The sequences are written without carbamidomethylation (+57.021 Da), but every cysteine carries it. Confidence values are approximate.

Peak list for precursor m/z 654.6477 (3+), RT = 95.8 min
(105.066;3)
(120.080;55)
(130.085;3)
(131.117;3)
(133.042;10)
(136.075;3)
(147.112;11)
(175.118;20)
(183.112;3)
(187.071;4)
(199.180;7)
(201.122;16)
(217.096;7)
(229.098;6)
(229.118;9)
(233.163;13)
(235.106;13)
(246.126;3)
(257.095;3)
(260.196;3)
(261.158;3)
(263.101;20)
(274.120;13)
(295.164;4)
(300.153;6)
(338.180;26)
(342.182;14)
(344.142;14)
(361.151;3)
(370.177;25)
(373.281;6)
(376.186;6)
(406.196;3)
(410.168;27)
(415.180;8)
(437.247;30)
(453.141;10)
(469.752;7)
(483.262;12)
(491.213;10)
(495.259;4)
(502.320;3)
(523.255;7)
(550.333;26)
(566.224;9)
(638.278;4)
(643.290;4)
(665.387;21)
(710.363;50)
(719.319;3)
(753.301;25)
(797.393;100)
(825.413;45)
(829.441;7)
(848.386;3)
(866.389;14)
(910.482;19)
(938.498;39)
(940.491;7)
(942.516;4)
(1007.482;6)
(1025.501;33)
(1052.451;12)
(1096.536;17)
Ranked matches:
1) FDFIDDLADLSCLVYR: 0.99
Theoretical neutral mass: 1960.9241 Da
Matched intensity: 70%
Backbone bonds with an ion: 14 of 15
Protein: Enhancer of rudimentary homolog (ERH, P84090)
Residues: 58-73
Neutral mass: 1960.921 Da
Explained peaks: 797.393: y6, 120.080: immonium F, 710.363: y5, 1025.501: y8, 437.247: y3, 410.168: b3, 550.333: y4, 338.180: y2, 753.301: b6, 175.118: y1, 263.101: b2, 910.482: y7, 1096.536: y9, 201.122: internal LS, 344.142: internal IDD, 866.389: b7, 233.163: internal FI-CO, 235.106: a2, 274.120: internal CL, 1052.451: b9, 491.213: internal DFID, 133.042: immonium C(cam), 229.118: internal ID, 415.180: internal DDLA, 523.255: b4, 1007.482: y8-H2O, 376.186: internal DFI, 300.153: internal DLA, 187.071: internal AD, 495.259: a4, 638.278: b5, 848.386: b7-H2O, 261.158: internal FI, 136.075: immonium Y, 361.151: internal LSC, 246.126: internal CL-CO, 183.112: internal LS-H2O

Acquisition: This sample is of Homo sapiens origin. Sample conditions: extract: whole proteome; method: triplex SILAC (light/medium/heavy), basic reversed-phase fractionation, Q Exactive; silac mix: light lenalidomide 1 uM, medium lenalidomide 10 uM, heavy DMSO; fraction: 21. Fragmentation method: HCD.